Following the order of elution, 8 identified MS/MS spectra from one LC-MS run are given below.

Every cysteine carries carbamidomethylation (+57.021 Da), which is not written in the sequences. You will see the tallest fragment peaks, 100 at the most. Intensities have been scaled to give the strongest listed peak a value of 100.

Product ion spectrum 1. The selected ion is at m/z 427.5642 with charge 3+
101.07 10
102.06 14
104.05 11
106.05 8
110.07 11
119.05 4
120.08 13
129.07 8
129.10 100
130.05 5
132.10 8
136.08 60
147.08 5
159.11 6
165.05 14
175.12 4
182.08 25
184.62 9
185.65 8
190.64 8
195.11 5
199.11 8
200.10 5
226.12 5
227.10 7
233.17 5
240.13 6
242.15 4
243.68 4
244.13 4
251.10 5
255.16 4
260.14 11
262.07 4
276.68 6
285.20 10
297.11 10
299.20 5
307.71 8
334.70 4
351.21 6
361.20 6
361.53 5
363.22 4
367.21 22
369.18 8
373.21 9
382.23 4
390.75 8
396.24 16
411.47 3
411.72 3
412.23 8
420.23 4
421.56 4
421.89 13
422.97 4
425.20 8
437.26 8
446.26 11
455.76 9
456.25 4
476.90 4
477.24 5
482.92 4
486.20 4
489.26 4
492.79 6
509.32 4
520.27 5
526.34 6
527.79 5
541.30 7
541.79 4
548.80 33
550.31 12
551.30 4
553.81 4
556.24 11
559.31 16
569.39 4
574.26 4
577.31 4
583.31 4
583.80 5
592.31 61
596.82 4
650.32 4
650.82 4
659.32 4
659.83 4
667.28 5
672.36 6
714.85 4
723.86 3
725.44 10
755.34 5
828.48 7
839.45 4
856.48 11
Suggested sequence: RKLQAQMKDY
Estimated probability: 98%
Elemental formula: C55H93N17O16S; Mass error: +0.1 ppm; Protein: Myosin-10 (MYH10, P35580); Location: 1648-1657; Precursor neutral mass: 1279.671 Da
Ions assigned: Q immonium 101.07, M immonium 104.05, Y immonium 136.08, y1 182.08, b3-H2O^2 190.64, b4-NH3^2 255.16, y2 297.11, b5^2 299.20, b6^2 363.22, b7-NH3^2 420.23, prec-H2O^3 421.56, prec-NH3^3 421.89, y3 425.20, b8^2 492.79, b4-NH3 509.32, b4 526.34, b9-H2O^2 541.30, b9-NH3^2 541.79, b9^2 550.31, y4 556.24, y5-NH3 667.28, b6 725.44, y6 755.34, b7-NH3 839.45, b7 856.48

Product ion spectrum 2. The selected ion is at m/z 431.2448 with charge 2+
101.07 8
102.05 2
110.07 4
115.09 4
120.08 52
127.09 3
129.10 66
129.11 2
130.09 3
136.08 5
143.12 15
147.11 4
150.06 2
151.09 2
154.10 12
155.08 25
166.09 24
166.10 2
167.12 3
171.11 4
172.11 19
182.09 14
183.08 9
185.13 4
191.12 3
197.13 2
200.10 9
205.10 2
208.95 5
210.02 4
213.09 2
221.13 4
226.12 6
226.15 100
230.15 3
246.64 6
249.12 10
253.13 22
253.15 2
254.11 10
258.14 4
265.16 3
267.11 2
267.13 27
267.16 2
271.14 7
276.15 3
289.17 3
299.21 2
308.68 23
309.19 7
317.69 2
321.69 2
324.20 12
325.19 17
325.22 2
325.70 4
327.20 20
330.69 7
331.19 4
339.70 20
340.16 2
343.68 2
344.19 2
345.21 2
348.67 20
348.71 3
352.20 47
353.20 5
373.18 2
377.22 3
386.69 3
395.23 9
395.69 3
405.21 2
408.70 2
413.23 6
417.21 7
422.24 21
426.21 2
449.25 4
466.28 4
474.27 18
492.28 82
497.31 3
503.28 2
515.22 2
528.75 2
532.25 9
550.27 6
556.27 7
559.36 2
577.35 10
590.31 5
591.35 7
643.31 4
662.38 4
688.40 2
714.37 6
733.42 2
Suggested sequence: QAAVPKTF
Estimated probability: 99%
Elemental formula: C40H64N10O11; Mass error: -0.6 ppm; Protein: AP-1 complex subunit gamma-1 (AP1G1, O43747); Location: 751-758; Precursor neutral mass: 860.475 Da
Ions assigned: a1 101.07, F immonium 120.08, internal AV-CO 143.12, y1 166.09, internal AV 171.11, a2 172.11, b2-H2O 182.09, b2-NH3 183.08, internal VP 197.13, b2 200.10, internal PK 226.15, internal KT 230.15, y4^2 246.64, y2-H2O 249.12, b3-H2O 253.13, b3-NH3 254.11, y2 267.13, b3 271.14, b6-H2O^2 289.17, internal VPK 325.22, internal PKT 327.20, b7-H2O^2 339.70, b7^2 348.71, b4-H2O 352.20, y3-H2O 377.22, y3 395.23, prec-H2O^2 422.24, b5-H2O 449.25, y4-H2O 474.27, y4 492.28, b6-H2O 577.35, y5 591.35, y6 662.38, y7 733.42

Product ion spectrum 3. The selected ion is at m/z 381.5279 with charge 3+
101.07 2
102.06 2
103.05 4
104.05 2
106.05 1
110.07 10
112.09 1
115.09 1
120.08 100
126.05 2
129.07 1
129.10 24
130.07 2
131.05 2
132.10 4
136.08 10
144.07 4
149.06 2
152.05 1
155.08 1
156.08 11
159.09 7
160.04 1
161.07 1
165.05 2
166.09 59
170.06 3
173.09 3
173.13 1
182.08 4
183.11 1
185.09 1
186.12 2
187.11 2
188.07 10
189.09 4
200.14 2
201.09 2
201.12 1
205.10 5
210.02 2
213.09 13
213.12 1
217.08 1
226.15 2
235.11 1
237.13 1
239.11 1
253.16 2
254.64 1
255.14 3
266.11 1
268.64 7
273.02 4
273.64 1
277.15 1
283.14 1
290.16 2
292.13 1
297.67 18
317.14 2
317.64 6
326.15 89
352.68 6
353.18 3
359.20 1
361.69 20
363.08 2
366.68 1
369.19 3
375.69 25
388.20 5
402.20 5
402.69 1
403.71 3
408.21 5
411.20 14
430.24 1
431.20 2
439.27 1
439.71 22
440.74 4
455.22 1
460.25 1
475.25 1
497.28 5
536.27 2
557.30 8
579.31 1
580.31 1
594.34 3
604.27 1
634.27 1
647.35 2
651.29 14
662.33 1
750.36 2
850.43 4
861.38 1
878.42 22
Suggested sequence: RNHQDVAGVF
Estimated probability: 99%
Elemental formula: C49H75N17O15; Mass error: -0.9 ppm; Protein: Lysophospholipase-like protein 1 (LYPLAL1, Q5VWZ2); Location: 136-145; Precursor neutral mass: 1141.562 Da
Ions assigned: Q immonium 101.07, H immonium 110.07, R-NH3 immonium 112.09, F immonium 120.08, internal AG 129.07, y1 166.09, b4^2 268.64, b5-H2O^2 317.14, b5-NH3^2 317.64, b5^2 326.15, b6-H2O^2 366.68, b6^2 375.69, b7-H2O^2 402.20, b7-NH3^2 402.69, b3 408.21, b7^2 411.20, b8-NH3^2 431.20, b8^2 439.71, b4 536.27, b5-NH3 634.27, b5 651.29, b6 750.36, a8 850.43, b8 878.42

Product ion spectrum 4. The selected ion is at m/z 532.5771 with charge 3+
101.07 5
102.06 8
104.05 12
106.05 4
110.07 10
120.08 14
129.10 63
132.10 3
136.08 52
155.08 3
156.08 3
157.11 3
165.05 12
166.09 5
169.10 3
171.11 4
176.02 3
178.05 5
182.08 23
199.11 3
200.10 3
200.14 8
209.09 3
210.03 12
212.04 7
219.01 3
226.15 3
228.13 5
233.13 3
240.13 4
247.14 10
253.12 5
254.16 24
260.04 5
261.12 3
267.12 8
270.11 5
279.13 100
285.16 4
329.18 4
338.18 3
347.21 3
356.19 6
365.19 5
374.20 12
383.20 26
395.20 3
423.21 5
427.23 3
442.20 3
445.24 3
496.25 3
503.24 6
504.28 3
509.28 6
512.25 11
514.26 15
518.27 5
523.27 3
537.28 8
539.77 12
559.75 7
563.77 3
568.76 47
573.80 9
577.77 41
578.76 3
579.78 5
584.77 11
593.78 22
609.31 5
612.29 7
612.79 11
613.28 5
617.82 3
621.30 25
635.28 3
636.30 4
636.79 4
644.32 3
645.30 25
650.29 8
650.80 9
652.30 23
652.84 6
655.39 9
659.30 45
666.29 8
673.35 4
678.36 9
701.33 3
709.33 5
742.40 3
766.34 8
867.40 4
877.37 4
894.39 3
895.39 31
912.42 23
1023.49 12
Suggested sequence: RPEPGDGGEKMYPY
Estimated probability: 99%
Elemental formula: C70H102N18O23S; Mass error: +0.5 ppm; Protein: YLP motif-containing protein 1 (YLPM1, P49750); Location: 1170-1183; Precursor neutral mass: 1594.709 Da
Ions assigned: E immonium 102.06, M immonium 104.05, Y immonium 136.08, internal PG 155.08, y1 182.08, b2 254.16, y2-H2O 261.12, internal PGD 270.11, y2 279.13, b3-H2O 365.19, b3 383.20, internal KMY 423.21, y3 442.20, a5 509.28, b10^2 512.25, b5 537.28, b11-H2O^2 568.76, b11^2 577.77, b6-NH3 635.28, b12-H2O^2 650.29, b12-H2O^2 M+1 650.80, b6 652.30, b12^2 659.30, y5 701.33, b7 709.33, b8 766.34, a9 867.40, b9 895.39, b10 1023.49

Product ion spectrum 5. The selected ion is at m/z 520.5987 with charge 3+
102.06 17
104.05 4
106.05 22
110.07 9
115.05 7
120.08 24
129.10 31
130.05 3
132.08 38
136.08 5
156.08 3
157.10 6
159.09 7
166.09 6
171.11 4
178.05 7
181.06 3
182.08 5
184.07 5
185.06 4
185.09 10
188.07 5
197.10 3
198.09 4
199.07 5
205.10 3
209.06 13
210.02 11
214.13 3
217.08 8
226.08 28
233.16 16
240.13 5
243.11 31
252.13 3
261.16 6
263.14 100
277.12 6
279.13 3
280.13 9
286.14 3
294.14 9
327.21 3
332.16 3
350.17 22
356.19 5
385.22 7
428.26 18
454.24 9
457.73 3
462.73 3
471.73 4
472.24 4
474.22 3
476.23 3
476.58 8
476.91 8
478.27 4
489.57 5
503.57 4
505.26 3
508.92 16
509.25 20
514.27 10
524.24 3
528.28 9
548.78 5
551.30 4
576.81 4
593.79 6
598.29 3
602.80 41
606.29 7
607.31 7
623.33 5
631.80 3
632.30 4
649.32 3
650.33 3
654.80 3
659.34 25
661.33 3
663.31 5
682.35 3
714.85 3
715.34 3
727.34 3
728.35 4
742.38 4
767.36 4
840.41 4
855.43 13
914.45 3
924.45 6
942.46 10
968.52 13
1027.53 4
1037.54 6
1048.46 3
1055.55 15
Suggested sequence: NQLGRPASEEKSPF
Estimated probability: 99%
Elemental formula: C67H106N20O23; Mass error: +0.2 ppm; Protein: Mitochondrial glutamate carrier 1 (SLC25A22, Q9H936); Location: 212-225; Precursor neutral mass: 1558.774 Da
Ions assigned: E immonium 102.06, F immonium 120.08, y1 166.09, b2-NH3 226.08, b2 243.11, y2 263.14, internal LGR 327.21, y3-H2O 332.16, y3 350.17, b3 356.19, internal SEEK 474.22, y4 478.27, b5-H2O 551.30, y11-H2O^2 593.79, y11^2 602.80, y5 607.31, y12-H2O^2 650.33, y12^2 659.34, y13-NH3^2 714.85

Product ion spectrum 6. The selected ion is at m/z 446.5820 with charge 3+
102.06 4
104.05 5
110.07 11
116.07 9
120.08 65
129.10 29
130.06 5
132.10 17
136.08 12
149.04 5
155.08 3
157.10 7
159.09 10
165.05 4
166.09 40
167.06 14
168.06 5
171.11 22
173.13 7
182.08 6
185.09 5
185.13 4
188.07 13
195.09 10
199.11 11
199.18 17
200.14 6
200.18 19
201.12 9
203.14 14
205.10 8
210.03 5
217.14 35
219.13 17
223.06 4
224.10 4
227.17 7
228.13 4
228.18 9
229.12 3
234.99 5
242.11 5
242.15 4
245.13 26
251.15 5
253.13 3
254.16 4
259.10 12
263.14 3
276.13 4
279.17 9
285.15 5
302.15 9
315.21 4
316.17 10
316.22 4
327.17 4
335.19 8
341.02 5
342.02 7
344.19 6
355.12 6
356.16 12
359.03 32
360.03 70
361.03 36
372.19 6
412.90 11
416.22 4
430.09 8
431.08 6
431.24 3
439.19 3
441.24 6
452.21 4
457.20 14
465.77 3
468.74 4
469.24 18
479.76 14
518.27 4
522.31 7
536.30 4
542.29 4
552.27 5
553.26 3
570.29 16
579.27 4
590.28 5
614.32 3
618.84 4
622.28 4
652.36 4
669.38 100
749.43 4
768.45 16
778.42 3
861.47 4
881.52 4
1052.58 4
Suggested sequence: TPSGNIVPRHLF
Estimated probability: 99%
Elemental formula: C61H96N18O16; Mass error: -0.7 ppm; Protein: Transmembrane protein 177 (TMEM177, Q53S58); Location: 273-284; Precursor neutral mass: 1336.724 Da
Ions assigned: H immonium 110.07, F immonium 120.08, y1 166.09, a2 171.11, b2 199.11, internal PSG-H2O 224.10, internal PSG 242.11, internal SGN 259.10, y2 279.17, internal GNI 285.15, y5^2 335.19, internal PSGN 356.16, internal SGNI 372.19, y11^3 412.90, y3 416.22, b5-H2O 439.19, b5 457.20, internal PSGNI 469.24, a6 542.29, b6-H2O 552.27, b6-NH3 553.26, b6 570.29, y11^2 618.84, y5-NH3 652.36, y5 669.38, y6 768.45, y7 881.52, y9 1052.58

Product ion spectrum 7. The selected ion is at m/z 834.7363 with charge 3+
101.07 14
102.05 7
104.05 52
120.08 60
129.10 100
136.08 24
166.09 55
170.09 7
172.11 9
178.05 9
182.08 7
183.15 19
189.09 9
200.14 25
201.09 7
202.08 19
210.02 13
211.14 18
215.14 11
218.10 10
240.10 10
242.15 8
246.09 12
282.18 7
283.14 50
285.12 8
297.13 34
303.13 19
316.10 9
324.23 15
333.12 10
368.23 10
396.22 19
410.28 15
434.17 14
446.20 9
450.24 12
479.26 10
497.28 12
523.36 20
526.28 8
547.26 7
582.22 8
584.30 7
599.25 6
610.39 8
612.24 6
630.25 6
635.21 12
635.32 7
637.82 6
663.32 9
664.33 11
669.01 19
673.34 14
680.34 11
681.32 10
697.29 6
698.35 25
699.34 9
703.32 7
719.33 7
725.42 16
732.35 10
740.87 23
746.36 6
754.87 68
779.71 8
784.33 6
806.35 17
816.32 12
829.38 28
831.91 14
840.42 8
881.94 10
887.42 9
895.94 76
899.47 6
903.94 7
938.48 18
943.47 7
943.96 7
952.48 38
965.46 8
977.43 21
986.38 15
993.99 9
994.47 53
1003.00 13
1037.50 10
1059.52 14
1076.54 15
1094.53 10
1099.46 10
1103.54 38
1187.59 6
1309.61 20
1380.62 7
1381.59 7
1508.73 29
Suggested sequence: KAPILSDSSCKSAYPGQITSNMF
Estimated probability: 99%
Elemental formula: C108H172N28O36S2; Mass error: -2.4 ppm; Protein: Serine protease 1 (PRSS1, P00760); Location: 162-184; Precursor neutral mass: 2501.187 Da
Ions assigned: Q immonium 101.07, M immonium 104.05, F immonium 120.08, Y immonium 136.08, y1 166.09, internal PI-CO 183.15, internal TS 189.09, b2 200.14, internal SN 202.08, internal PI 211.14, internal IT 215.14, internal NM-CO 218.10, internal QI 242.15, internal NM 246.09, internal API 282.18, internal PGQ 283.14, internal TSN-H2O 285.12, y2 297.13, internal TSN 303.13, internal PIL 324.23, internal SNM 333.12, internal PGQI 396.22, b4 410.28, internal TSNM 434.17, internal YPGQ 446.20, internal KSAY 450.24, b5 523.36, internal PILSD 526.28, y5-NH3 582.22, internal PGQITS 584.30, y5 599.25, b6 610.39, b12^2 637.82, b13-H2O^2 664.33, b13^2 673.34, b7 725.42, b14-NH3^2 746.36, b14^2 754.87, b16^2 831.91, b17-NH3^2 887.42, b17^2 895.94, b9 899.47, b18-H2O^2 943.47, b18^2 952.48, y9-NH3 977.43, b19-H2O^2 993.99, y9 994.47, b19^2 1003.00, b10 1059.52, b21-H2O^2 1094.53, b21^2 1103.54, b14 1508.73

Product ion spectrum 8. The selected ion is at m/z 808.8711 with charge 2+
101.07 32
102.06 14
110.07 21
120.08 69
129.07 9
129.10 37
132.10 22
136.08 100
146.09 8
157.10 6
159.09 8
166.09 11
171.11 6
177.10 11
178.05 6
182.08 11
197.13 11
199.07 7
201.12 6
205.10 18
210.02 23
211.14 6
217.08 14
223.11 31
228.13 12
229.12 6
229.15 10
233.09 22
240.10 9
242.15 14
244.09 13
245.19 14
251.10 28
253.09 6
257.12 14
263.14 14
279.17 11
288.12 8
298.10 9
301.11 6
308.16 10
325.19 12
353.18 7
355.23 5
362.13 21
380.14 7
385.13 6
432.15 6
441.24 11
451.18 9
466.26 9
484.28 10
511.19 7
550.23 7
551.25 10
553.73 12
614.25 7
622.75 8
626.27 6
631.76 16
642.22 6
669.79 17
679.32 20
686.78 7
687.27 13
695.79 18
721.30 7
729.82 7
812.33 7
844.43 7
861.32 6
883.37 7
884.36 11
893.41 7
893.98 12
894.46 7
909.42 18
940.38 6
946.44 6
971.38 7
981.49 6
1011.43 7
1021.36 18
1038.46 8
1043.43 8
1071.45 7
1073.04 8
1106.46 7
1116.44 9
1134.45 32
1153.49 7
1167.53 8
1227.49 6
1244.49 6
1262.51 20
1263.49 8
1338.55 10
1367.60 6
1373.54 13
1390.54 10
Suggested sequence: HDINAQMVEDQGFL
Estimated probability: 99%
Elemental formula: C69H105N19O24S; Mass error: -1.5 ppm; Protein: AP-2 complex subunit beta (AP2B1, P63010); Location: 149-162; Precursor neutral mass: 1615.728 Da
Ions assigned: Q immonium 101.07, E immonium 102.06, H immonium 110.07, F immonium 120.08, y1 132.10, b2 253.09, y2 279.17, b5 551.25, b12^2 669.79, b6 679.32, b8 909.42, b9 1038.46, b10 1153.49, b12 1338.55

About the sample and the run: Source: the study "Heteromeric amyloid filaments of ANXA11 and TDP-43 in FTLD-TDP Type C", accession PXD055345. The sample was obtained from Homo sapiens. Sample conditions: material: prefrontal cortex, sarkosyl-insoluble filament extract; clinical group: FTLD-TDP type C; extract: sarkosyl-insoluble, chymotrypsin digest; fraction: 2. Protease for the digest: chymotrypsin. The instrument was Q Exactive Plus, and the fragmentation method was HCD.